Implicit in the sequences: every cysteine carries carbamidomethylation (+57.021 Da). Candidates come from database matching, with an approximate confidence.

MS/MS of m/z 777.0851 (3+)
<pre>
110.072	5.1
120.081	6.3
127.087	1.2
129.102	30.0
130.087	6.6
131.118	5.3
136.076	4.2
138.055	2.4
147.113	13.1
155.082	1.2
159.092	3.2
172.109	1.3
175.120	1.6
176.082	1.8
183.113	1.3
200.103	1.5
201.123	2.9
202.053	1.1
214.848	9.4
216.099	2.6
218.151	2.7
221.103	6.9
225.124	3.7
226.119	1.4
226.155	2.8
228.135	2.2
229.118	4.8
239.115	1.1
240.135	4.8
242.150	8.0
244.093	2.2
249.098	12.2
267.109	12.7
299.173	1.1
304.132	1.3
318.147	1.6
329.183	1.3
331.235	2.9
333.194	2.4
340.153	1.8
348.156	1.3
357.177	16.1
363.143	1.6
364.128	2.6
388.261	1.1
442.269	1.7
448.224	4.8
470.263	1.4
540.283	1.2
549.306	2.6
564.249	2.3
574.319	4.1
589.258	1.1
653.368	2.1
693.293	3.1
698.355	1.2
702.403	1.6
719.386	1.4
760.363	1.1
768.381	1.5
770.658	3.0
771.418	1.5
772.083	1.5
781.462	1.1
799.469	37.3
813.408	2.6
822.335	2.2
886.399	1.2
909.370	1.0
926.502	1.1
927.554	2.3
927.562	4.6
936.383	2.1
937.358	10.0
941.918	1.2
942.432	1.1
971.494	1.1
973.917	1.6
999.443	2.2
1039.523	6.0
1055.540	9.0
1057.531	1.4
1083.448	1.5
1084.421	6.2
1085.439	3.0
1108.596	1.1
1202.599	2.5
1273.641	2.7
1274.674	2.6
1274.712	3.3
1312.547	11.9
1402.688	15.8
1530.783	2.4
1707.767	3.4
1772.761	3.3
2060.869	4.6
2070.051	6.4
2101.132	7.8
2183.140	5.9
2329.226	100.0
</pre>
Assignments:
147.11	y1+ +K
388.26	y3+ +QL
574.32	y5+ +GE
799.47	y7+ +PK
927.56	y8+ +K
1274.71	y11+ +FAE
2101.13	y18+
1108.60	y19++ +D
229.12	b2+ +ID
813.41	b7+
926.50	b8+ +I
1055.54	b9+ +E
1202.60	b10+ +F
1273.64	b11+ +A
1402.69	b12+ +E
1530.78	b13+ +K
971.49	b17++
2070.05	b18+ +Q
2183.14	b19+ +L
129.10	y1-H2O+
130.09	y1-NH3+
781.46	y7-H2O+
340.15	b3-H2O+
201.12	a2+
771.42	precursor-NH3+++
329.18	int(AEK)
348.16	int(EFA)
120.08	imm(F)
Best hit: IDEEGRIIEFAEKPKGEQLK
Estimated probability: 99%
Also possible: none
Modified residues: none
Elemental formula: C103H169N27O34
Calculated monoisotopic mass: 2328.2325 Da
Precursor mass error: +0.4 ppm
Cleavages seen: 13 of 19
Source protein: Glucose-1-phosphate adenylyltransferase (LOC100832788, I1I399)
Protein's organism: Brachypodium distachyon
Order not shown by the fragments: E3-I7, P14-K15, G16-E17

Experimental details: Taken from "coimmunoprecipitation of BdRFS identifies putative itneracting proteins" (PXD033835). This one is from Brachypodium distachyon. Sample details: material: leaf; health: healthy; extract: co-immunoprecipitation eluate, in-gel trypsin digest. Proteins were digested with trypsin. The instrument in this experiment was Q Exactive HF. Multiply charged fragments may be listed at their singly charged m/z, since the data were charge-deconvoluted.